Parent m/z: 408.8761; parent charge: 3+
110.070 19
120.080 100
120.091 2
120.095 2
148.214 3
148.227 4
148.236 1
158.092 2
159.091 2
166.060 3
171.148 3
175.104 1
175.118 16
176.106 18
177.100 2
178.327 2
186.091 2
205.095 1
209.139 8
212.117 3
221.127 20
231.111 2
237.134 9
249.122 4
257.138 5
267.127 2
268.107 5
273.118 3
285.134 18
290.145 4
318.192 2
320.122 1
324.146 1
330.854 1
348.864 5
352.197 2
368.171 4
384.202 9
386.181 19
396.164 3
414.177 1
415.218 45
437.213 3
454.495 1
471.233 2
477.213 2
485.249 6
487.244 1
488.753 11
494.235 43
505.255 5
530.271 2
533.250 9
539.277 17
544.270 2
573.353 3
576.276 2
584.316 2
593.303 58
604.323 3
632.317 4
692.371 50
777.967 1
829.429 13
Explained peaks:
| m/z | ion |
|---|---|
| 110.070 | imm. H |
| 120.080 | imm. F |
| 158.092 | y1-NH3 |
| 175.118 | y1 |
| 177.100 | internal-GF-CO |
| 205.095 | internal-GF |
| 209.139 | internal-HV-CO |
| 221.127 | a2 |
| 231.111 | b2-H2O |
| 237.134 | internal-HV |
| 249.122 | b2 |
| 257.138 | internal-FH-CO |
| 267.127 | b4++ |
| 273.118 | y2-NH3 |
| 285.134 | internal-FH |
| 290.145 | y2 |
| 320.122 | internal-GFD |
| 368.171 | internal-TFH-H2O |
| 384.202 | internal-FHV |
| 386.181 | internal-TFH |
| 415.218 | y7++ |
| 437.213 | y3 |
| 477.213 | y4-NH3 |
| 485.249 | internal-TFHV |
| 488.753 | y8++ |
| 494.235 | y4 |
| 505.255 | a4 |
| 530.271 | y9-H2O++ |
| 533.250 | b4 |
| 539.277 | y9++ |
| 576.276 | y5-NH3 |
| 593.303 | y5 |
| 604.323 | a5 |
| 632.317 | b5 |
| 692.371 | y6 |
| 829.429 | y7 |
Match: FTFHVVGFDR (confidence 99%)
PTMs: none
Monoisotopic mass: 1223.6087 Da
Intensity explained: 87%
Bonds covered: 9 of 9
Organism: Rhodotorula toruloides

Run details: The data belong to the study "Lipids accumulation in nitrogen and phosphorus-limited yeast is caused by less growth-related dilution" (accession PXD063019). Species listed for the study: Yarrowia lipolytica and Rhodotorula toruloides. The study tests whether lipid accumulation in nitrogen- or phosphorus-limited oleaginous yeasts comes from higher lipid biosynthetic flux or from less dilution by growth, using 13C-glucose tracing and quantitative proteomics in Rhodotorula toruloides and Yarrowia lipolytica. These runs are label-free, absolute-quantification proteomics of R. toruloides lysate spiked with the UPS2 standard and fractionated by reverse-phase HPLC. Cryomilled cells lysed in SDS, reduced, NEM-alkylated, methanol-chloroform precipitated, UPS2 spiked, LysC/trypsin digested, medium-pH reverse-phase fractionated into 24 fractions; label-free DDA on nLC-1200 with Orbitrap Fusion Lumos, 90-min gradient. Sample details: strain: IFO0880; material: cells; method: label-free data-dependent acquisition, Orbitrap Fusion Lumos. Proteolytic enzyme: trypsin. Ion dissociation was performed by HCD.